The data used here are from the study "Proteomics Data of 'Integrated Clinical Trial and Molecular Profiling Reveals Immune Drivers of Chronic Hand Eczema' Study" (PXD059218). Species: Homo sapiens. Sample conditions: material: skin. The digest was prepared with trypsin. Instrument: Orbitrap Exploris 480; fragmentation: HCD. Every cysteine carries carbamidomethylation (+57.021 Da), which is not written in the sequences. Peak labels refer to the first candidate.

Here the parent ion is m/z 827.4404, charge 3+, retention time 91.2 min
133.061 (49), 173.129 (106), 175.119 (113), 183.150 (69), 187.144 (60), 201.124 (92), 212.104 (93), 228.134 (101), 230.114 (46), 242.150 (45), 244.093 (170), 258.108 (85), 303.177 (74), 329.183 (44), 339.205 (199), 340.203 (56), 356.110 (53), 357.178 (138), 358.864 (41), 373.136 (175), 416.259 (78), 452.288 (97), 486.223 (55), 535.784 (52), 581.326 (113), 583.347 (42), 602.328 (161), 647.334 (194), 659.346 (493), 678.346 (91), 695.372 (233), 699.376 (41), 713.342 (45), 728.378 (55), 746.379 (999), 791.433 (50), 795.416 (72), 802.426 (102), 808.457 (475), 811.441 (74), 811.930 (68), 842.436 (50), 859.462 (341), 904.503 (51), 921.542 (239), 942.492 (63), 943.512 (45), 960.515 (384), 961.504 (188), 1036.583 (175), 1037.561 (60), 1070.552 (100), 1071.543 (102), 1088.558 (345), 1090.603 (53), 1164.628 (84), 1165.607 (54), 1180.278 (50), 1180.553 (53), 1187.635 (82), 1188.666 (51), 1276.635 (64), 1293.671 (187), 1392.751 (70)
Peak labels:
ion	m/z
y1	175.12
y2	303.18
y3	416.26
y5	602.33
y6	659.35
y7	746.38
y8	859.46
y9	960.52
y10	1088.56
y11	1187.64
y19 2+	1071.54
b3	339.21
b4	452.29
b5	581.33
b6	695.37
b7	808.46
b8	921.54
b9	1036.58
b10	1164.63
b11	1293.67
b12	1392.75
y7-H2O	728.38
y8-NH3	842.44
y9-H2O	942.49
y10-H2O	1070.55
y10-H2O 2+	535.78
b6-NH3	678.35
b7-NH3	791.43
b8-NH3	904.50
b11-NH3	1276.64
a2	183.15
int(LS-CO)	173.13
int(LS)	201.12
int(QT-H2O)	212.10
int(NI)	228.13
int(QT)	230.11
int(LQ)	242.15
int(EN)	244.09
int(QE)	258.11
int(VQT)	329.18
int(IEN)	357.18
int(DQE)	373.14
int(IDQE)	486.22
Ranked matches: {"PLQIENIIDQEVQTLSGGELQR": "99%"}
Modified residues: none | Precursor mass error: +3.0 ppm | Bond coverage: 18 of 21 | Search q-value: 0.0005 | Residues whose order the peaks leave open: P1-Q3, G18-E19